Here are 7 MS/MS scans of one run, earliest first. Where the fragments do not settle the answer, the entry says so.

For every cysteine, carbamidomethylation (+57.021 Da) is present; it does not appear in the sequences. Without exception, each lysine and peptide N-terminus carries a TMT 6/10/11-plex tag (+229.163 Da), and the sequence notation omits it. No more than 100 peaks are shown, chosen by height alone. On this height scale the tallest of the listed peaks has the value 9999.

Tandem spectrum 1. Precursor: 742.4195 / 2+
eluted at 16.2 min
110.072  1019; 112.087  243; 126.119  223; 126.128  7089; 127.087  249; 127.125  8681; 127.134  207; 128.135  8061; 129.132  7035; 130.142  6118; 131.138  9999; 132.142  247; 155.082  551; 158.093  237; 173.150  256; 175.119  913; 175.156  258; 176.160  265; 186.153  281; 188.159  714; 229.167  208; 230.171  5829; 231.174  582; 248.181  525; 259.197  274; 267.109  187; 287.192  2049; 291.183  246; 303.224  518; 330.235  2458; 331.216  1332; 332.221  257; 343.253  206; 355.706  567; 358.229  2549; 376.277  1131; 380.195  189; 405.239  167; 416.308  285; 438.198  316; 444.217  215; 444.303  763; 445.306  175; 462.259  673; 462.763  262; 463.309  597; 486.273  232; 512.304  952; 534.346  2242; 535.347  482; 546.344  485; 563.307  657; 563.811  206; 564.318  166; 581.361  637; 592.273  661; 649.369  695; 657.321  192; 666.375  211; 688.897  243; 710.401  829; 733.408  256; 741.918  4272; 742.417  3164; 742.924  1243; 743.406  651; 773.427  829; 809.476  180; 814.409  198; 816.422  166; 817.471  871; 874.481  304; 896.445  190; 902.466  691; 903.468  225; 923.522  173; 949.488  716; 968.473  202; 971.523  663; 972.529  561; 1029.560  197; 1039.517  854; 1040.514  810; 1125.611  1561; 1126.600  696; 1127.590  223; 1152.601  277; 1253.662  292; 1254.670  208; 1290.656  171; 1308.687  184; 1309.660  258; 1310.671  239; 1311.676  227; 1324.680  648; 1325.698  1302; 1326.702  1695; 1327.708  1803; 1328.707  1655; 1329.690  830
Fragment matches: y1 175.119 | y7 773.427 | y8 902.466 | y9 1039.517 | y10 1152.601 | b1 331.216 | b2 444.303 | b3 581.361 | b4 710.401 | b5 809.476 | b5²⁺ 405.239 | b6 923.522 | b6²⁺ 462.259 | b10 1308.687 | y1-NH3 158.093 | y4-NH3 444.217 | y6-NH3 657.321 | a1 303.224 | a2 416.308 | precursor-NH3²⁺ 733.408 | precursor²⁺ 741.918 | int IHE 380.195 | imm H 110.072 | imm R-NH3 112.087 | intact tag 230.171 | reporter ion 126.119 | reporter ion 126.128 | reporter ion 127.125 | reporter ion 127.134 | reporter ion 128.135 | reporter ion 129.132 | reporter ion 130.142 | reporter ion 131.138 | reporter ion+i 132.142 | intact tag+i 231.174 | b1+i 332.221 | b2+i 445.306 | b6²⁺+i 462.763 | precursor²⁺+i 742.417 | precursor²⁺+2i 742.924 | y8+i 903.468 | y9+i 1040.514
Putative peptide: TIHEVNVQGTR as its M+1 isotope
Confidence: secure
Other possibilities: -
Matched intensity: 67%; Cleavages seen: 7 of 10; Protein: 3 beta-hydroxysteroid dehydrogenase type 7 (HSD3B7, Q9H2F3); Protein's organism: Homo sapiens

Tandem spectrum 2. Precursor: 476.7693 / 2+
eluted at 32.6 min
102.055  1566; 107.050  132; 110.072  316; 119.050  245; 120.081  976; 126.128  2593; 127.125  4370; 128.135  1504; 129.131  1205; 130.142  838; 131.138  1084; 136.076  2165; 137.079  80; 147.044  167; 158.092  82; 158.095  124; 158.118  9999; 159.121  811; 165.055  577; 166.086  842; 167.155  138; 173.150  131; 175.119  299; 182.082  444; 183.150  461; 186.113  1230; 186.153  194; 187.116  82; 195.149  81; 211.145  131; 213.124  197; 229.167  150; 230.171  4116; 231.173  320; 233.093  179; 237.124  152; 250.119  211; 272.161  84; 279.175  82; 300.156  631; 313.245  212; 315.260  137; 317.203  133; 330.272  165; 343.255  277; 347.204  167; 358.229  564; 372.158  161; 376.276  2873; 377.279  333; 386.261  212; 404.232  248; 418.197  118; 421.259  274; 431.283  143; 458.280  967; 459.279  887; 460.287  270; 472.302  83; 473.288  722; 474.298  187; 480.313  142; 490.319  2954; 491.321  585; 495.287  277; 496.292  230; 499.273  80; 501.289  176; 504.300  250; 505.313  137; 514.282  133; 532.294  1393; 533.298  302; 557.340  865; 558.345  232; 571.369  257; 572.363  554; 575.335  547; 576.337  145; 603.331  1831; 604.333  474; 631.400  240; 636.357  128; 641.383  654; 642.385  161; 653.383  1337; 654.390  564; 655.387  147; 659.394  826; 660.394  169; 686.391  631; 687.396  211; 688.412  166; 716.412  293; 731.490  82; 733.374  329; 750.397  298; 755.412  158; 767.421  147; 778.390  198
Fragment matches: y1 166.086 | y2 237.124 | b1 317.203 | b2 404.232 | b3 532.294 | b4 603.331 | b5 716.412 | b3-H2O 514.282 | a3 504.300 | a4 575.335 | imm F 120.081 | intact tag 230.171 | reporter ion 126.128 | reporter ion 127.125 | reporter ion 128.135 | reporter ion 129.131 | reporter ion 130.142 | reporter ion 131.138 | intact tag+i 231.173 | b3+i 533.298 | a4+i 576.337 | b4+i 604.333
Putative peptide: SSQALAF
Confidence: favoured
Other possibilities: -

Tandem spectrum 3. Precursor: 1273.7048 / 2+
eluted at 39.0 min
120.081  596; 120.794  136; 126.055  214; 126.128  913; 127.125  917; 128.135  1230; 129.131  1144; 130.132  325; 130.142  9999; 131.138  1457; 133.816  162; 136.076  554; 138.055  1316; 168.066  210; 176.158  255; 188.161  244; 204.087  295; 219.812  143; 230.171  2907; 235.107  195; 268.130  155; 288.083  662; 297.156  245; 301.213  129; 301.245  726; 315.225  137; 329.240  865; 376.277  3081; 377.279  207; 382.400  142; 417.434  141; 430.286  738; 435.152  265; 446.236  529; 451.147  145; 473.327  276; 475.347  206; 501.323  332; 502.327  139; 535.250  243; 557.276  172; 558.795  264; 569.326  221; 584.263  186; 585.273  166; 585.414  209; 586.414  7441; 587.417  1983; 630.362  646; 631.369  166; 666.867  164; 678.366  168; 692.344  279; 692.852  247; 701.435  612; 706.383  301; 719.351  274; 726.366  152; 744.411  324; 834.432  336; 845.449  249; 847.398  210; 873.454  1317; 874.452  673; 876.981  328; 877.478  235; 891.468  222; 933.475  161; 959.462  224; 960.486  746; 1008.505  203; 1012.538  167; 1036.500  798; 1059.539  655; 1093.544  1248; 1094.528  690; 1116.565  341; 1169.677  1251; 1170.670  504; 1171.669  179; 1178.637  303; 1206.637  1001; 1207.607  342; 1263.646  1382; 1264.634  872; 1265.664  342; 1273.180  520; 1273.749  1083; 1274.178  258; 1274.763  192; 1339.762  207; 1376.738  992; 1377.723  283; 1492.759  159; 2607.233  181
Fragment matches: y1 376.277 | y3 586.414 | y4 701.435 | y9 1169.677 | y11 1339.762 | b1 329.240 | b2 430.286 | b3 501.323 | b4 630.362 | b5 744.411 | b6 873.454 | b7 1036.500 | b8 1093.544 | b9 1206.637 | b10 1263.646 | b11 1376.738 | a1 301.245 | a3 473.327 | int PAQ 297.156 | imm Y 136.076 | intact tag 230.171 | reporter ion 126.128 | reporter ion 127.125 | reporter ion 128.135 | reporter ion 129.131 | reporter ion 130.132 | reporter ion 130.142 | reporter ion 131.138 | y1+i 377.279 | b3+i 502.327 | y3+i 587.417 | b4+i 631.369 | b6+i 874.452
Putative peptide: VTAENEYGIGLPAQTADPIK as its M+1 isotope
Confidence: secure
Other possibilities: -
Matched intensity: 70%; Cleavages seen: 14 of 19; Protein: Titin (TTN, Q8WZ42); Protein's organism: Homo sapiens

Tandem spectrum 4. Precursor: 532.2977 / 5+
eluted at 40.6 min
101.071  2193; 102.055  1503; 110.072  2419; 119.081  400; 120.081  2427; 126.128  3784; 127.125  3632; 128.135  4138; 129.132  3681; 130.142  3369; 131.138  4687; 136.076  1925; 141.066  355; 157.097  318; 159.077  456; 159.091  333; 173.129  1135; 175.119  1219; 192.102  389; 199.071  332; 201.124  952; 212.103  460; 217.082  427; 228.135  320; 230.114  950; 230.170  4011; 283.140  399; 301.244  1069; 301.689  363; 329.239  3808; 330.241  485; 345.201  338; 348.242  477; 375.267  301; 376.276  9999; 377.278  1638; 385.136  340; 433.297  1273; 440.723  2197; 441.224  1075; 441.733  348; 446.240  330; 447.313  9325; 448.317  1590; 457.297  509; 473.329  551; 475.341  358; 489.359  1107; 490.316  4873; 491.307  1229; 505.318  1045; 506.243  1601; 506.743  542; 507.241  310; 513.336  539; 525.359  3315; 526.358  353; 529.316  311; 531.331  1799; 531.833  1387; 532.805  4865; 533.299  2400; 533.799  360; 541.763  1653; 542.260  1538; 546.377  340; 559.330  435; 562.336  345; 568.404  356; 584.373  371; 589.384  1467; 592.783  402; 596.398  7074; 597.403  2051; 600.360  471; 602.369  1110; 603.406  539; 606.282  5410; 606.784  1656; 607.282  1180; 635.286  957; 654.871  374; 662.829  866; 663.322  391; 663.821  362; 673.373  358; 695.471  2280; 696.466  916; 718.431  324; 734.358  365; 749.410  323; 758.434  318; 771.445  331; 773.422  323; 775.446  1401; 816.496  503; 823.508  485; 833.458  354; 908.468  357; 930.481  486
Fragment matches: y1 376.276 | y2 447.313 | y3 546.377 | y4 603.406 | y5 718.431 | y6 775.446 | y9²⁺ 559.330 | b1 329.239 | b3 525.359 | b4 596.398 | b5 695.471 | b6 823.508 | y6-NH3 758.434 | y16-H2O²⁺ 908.468 | a1 301.244 | a4 568.404 | int GVA 228.135 | imm Q 101.071 | imm E 102.055 | intact tag 230.170 | reporter ion 126.128 | reporter ion 127.125 | reporter ion 128.135 | reporter ion 129.132 | reporter ion 130.142 | reporter ion 131.138 | b1+i 330.241 | y1+i 377.278 | y2+i 448.317 | b3+i 526.358 | b4+i 597.403
Putative peptide: VPVAVQGEDTVQSLTQGDGVAK as its M+1 isotope
Confidence: probable
Other possibilities: -
Matched intensity: 54%; Cleavages seen: 12 of 21; Protein: Complement C3 (C3, P01024); Protein's organism: Homo sapiens

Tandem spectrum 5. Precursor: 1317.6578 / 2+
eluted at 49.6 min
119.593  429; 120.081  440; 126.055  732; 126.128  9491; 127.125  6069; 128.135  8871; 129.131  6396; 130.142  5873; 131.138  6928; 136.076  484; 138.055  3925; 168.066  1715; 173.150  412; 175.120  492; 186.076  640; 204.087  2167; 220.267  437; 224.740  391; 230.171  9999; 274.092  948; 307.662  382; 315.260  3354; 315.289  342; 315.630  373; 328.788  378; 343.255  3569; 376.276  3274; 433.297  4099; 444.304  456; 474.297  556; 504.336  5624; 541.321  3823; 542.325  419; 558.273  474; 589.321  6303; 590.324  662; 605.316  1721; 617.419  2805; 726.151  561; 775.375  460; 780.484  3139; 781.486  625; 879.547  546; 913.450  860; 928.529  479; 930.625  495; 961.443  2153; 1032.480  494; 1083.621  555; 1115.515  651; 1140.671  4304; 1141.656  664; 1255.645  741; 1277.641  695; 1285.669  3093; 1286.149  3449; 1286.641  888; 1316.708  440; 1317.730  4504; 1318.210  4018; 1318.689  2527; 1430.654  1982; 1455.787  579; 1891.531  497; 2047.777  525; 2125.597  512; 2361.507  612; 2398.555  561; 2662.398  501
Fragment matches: y1 376.276 | y2 433.297 | y3 504.336 | y4 617.419 | y5 780.484 | y6 879.547 | y8 1083.621 | y9 1140.671 | y12 1455.787 | b1 343.255 | b2 474.297 | b3 589.321 | b5 775.375 | b7 961.443 | b8 1032.480 | a1 315.260 | precursor-CH4SO²⁺ 1285.669 | imm F 120.081 | imm Y 136.076 | intact tag 230.171 | reporter ion 126.128 | reporter ion 127.125 | reporter ion 128.135 | reporter ion 129.131 | reporter ion 130.142 | reporter ion 131.138 | b3+i 590.324 | y5+i 781.486
Putative peptide: IMN(deam)GEADAM(ox)SLDGGFVYIAGK
Confidence: secure
Other possibilities: -
Matched intensity: 68%; Cleavages seen: 15 of 20; Protein: Serotransferrin (TF, P02787); Protein's organism: Homo sapiens

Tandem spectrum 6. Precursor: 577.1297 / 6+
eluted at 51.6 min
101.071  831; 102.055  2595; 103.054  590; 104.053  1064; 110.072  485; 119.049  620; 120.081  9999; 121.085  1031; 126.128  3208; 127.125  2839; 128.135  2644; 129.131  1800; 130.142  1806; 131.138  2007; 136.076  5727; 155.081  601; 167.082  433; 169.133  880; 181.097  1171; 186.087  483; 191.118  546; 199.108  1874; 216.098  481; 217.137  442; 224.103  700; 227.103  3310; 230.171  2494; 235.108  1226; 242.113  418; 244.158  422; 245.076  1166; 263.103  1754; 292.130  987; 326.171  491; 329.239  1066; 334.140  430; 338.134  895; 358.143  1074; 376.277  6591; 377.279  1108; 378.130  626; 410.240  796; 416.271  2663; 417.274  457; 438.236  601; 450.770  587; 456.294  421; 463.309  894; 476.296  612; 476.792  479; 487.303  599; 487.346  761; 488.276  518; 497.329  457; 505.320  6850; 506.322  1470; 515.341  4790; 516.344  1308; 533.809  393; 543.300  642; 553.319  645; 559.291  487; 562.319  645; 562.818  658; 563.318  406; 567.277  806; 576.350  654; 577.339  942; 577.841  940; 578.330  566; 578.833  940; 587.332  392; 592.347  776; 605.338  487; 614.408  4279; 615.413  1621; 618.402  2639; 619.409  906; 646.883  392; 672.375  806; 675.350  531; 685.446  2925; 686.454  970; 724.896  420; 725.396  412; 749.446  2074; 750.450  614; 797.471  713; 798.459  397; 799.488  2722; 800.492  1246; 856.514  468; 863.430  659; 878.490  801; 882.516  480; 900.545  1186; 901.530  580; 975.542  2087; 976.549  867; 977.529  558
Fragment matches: y1 376.277 | y2 505.320 | y3 618.402 | y4 749.446 | y5 878.490 | y6 975.542 | y6²⁺ 488.276 | b1 329.239 | b2 416.271 | b3 515.341 | b4 614.408 | b5 685.446 | b6 799.488 | b7 900.545 | y2-H2O 487.303 | y2-H2O²⁺ 244.158 | y7-H2O²⁺ 543.300 | b3-H2O 497.329 | a3 487.346 | int GP 155.081 | int TP-H2O 181.097 | int AN 186.087 | int TP 199.108 | int NT 216.098 | int PSG-H2O 224.103 | int PE 227.103 | int FD-CO 235.108 | int PSG 242.113 | int DE 245.076 | int FD 263.103 | int YQ 292.130 | int PVE 326.171 | int AFD 334.140 | int PEM 358.143 | int DFD 378.130 | int PSGPV 438.236 | int PSGPVE 567.277 | imm Q 101.071 | imm E 102.055 | imm M 104.053 | imm F 120.081 | imm Y 136.076 | intact tag 230.171 | reporter ion 126.128 | reporter ion 127.125 | reporter ion 128.135 | reporter ion 129.131 | reporter ion 130.142 | reporter ion 131.138 | imm F+i 121.085 | y1+i 377.279 | b2+i 417.274 | y2+i 506.322 | b3+i 516.344 | b4+i 615.413 | y3+i 619.409 | b5+i 686.454 | y4+i 750.450 | b6+i 800.492 | y6+i 976.549
Putative peptide: VSVVANTPSGPVEAFDFDEYQPEMLEK as its M+1 isotope
Confidence: secure
Other possibilities: -
Matched intensity: 82%; Cleavages seen: 13 of 26; Protein: Collagen alpha-3(VI) chain (COL6A3, P12111); Protein's organism: Homo sapiens

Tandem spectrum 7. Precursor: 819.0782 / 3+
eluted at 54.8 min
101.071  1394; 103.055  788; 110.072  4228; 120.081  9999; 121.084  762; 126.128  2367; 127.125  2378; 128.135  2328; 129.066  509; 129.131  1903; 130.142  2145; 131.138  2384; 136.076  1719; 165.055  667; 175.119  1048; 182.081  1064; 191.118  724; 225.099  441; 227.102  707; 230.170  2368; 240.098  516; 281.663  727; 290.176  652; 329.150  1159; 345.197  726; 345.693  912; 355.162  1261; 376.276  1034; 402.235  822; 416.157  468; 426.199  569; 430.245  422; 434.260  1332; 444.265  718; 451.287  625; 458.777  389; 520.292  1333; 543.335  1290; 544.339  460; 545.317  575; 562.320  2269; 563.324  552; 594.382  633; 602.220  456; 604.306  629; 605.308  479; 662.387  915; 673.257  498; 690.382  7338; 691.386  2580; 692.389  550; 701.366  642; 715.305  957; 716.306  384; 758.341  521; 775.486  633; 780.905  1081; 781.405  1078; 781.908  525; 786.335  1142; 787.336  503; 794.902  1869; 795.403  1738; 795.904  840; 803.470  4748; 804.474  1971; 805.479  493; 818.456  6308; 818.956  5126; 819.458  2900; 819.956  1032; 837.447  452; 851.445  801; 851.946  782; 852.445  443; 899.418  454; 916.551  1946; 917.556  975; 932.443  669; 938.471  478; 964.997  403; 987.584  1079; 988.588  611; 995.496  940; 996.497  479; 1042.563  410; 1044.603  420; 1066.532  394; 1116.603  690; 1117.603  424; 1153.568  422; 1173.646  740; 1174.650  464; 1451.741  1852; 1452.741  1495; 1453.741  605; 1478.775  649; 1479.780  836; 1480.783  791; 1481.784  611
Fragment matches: y1 182.081 | y2 329.150 | b2 434.260 | b3 562.320 | b4 690.382 | b5 803.470 | b6 916.551 | b7 987.584 | b8 1044.603 | b9 1173.646 | b11 1451.741 | b12²⁺ 794.902 | b13²⁺ 851.445 | a4 662.387 | int AG 129.066 | int PE 227.102 | int PEQ 355.162 | int YDH 416.157 | int PEQA 426.199 | imm Q 101.071 | imm H 110.072 | imm F 120.081 | imm Y 136.076 | intact tag 230.170 | reporter ion 126.128 | reporter ion 127.125 | reporter ion 128.135 | reporter ion 129.131 | reporter ion 130.142 | reporter ion 131.138 | imm F+i 121.084 | b3+i 563.324 | b4+i 691.386 | b4+2i 692.389 | b12²⁺+i 795.403 | b12²⁺+2i 795.904 | b5+i 804.474 | b5+2i 805.479 | b13²⁺+i 851.946 | b13²⁺+2i 852.445 | b6+i 917.556 | b7+i 988.588 | b9+i 1174.650 | b11+i 1452.741 | b11+2i 1453.741
Putative peptide: GFQQILAGEYDHLPEQAFY
Confidence: secure
Other possibilities: -
Matched intensity: 62%; Cleavages seen: 13 of 18; Protein: ATP synthase F(1) complex subunit beta, mitochondrial (ATP5F1B, P06576); Protein's organism: Homo sapiens; Cleavage: one end was not made by the enzyme

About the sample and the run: The sample material stems from Homo sapiens. Experimental condition: run type: fraction series; material: synovial tissue; mixed groups: rheumatoid arthritis pools and osteoarthritis pools; extract: high pH reversed-phase peptide fraction. Cleavage enzyme: trypsin. Fragmentation: HCD; instrument: Q Exactive.